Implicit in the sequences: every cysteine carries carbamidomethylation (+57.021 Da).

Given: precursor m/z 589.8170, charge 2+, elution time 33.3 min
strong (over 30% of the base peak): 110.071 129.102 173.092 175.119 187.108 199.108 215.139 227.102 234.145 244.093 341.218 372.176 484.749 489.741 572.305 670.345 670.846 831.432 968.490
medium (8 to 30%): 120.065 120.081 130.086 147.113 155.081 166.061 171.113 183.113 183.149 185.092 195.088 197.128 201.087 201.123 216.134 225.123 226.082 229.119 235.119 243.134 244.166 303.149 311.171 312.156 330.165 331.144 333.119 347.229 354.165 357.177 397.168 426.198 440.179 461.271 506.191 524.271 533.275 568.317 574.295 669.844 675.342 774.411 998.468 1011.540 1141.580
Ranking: {"IPHGVTGVQDR": 0.99}
Monoisotopic mass: 1177.6204 Da | Mass error: -0.8 ppm | Matched intensity: 24% | Cleavages seen: 7 of 10 | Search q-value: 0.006 | Source protein: Dihydropyrimidinase-related protein 5 (DPYSL5, A8E641) | Species: Bos taurus | Observed mass: 1177.619 Da | Order not shown by the fragments: G7-D10
Peak labels: 831.432 = y8 | 484.749 = y9²⁺ | 110.071 = H immonium | 968.490 = y9 | 175.119 = y1 | 675.342 = y6 | 533.275 = y10²⁺ | 774.411 = y7 | 574.295 = y5 | 524.271 = y10-H2O²⁺ | 183.149 = a2

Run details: The sample was prepared from Bos taurus. Rod outer segments in LiP buffer, calmodulin titration, 5 min proteinase K or water, boiled, deoxycholate, TCEP/iodoacetamide, trypsin/Lys-C, C18 cleanup; Easy-nLC 1200 C18 120 min gradient, Orbitrap Exploris 480, 41-window DIA; pooled DDA for library. Experimental condition: material: rod outer segment membranes. The sample was digested using trypsin. Measured on Orbitrap Exploris 480 (HCD).